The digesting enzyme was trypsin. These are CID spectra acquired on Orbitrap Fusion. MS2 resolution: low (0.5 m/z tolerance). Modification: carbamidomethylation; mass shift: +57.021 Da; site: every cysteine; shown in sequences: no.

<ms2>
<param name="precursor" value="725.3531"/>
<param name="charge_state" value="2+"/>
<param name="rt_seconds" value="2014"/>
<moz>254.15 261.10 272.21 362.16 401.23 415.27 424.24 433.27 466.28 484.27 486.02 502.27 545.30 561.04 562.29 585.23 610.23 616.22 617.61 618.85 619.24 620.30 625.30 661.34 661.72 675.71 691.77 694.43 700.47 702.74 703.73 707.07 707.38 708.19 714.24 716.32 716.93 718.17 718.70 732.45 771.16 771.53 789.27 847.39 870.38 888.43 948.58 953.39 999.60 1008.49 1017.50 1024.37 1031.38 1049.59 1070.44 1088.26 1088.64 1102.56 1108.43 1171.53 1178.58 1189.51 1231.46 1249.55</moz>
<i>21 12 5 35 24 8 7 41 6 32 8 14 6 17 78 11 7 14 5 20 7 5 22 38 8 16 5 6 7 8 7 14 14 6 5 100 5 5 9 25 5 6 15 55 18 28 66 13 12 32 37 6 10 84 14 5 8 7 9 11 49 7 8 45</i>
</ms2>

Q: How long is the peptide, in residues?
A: 14 residues.

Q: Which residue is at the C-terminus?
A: K, that is, lysine.

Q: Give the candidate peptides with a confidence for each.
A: VTAETTDAVEATNK (prob. 99%)

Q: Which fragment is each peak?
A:
  716.32 precursor-H2O^2
  1049.59 y10
  562.29 y5
  948.58 y9
  847.39 y8
  1178.58 y11
  1249.55 y12
  433.27 y4
  661.34 y6
  1017.50 b10
  362.16 y3
  484.27 b5-H2O
  888.43 b9
  732.45 y7
  401.23 b4
  625.30 y12^2
  254.15 b3-H2O
  870.38 b9-H2O
  789.27 b8
  1070.44 b11-H2O
  502.27 b5
  261.10 y2
  1171.53 b12-H2O
  585.23 b6-H2O
  1088.64 b11
  415.27 y4-H2O or y8-H2O^2
  700.47 b7-H2O
  1189.51 b12
  424.24 y8^2
  545.30 y5-NH3
  272.21 b3

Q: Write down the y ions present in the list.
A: y2, y3, y4, y5, y6, y7, y8, y9, y10, y11 and y12.

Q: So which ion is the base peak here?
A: m/z 716.32 is due to precursor-H2O^2, that is, the whole peptide after loss of water.

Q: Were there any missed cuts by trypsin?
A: No.

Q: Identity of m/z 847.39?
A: Ion y8 is the peak at m/z 847.39: the last 8 residues (DAVEATNK), charge 1+.